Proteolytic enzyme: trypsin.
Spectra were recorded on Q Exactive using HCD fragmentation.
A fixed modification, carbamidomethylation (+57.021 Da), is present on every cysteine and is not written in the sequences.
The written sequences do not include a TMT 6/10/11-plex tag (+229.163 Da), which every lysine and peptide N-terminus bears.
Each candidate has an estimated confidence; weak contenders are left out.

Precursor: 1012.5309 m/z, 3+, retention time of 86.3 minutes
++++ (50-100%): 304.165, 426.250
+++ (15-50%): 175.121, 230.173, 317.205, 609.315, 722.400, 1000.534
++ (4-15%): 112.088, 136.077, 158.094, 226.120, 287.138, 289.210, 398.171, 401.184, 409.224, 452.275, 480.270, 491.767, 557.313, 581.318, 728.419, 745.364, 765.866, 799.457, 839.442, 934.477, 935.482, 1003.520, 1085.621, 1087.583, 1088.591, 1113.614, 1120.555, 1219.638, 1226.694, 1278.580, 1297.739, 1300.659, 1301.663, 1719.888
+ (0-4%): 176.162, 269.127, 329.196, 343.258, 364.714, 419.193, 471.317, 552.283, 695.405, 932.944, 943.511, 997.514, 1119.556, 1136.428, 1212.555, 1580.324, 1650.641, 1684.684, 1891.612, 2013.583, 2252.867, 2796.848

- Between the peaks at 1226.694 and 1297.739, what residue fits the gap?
  Spacing 71.045 -> alanine (A), residue mass 71.037.

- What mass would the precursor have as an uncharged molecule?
  3034.571 Da, from (m/z − 1.00728) × 3.

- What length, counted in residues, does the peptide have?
  It has 28 residues.

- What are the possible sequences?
  LQQEAGSGILAPAGMGLEEDGLQDPGPR (90%)

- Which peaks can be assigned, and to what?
  175.12 is y1, 329.20 is y3, 426.25 is y4, 839.44 is y8, 1212.56 is y11, 343.26 is b1, 471.32 is b2, 728.42 is b4, 799.46 is b5, 943.51 is b7, 1000.53 is b8, 1113.61 is b9, 1226.69 is b10, 1297.74 is b11, 158.09 is y1-NH3, 409.22 is y4-NH3, 1085.62 is a9, 226.12 is int. PAG, 398.17 is int. QDPG, 112.09 is imm R-NH3, 230.17 is tag ion

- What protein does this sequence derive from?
  Rab11 family-interacting protein 5 (Rab11fip5, Q6ZQ33, Mus musculus), residues 681 to 708.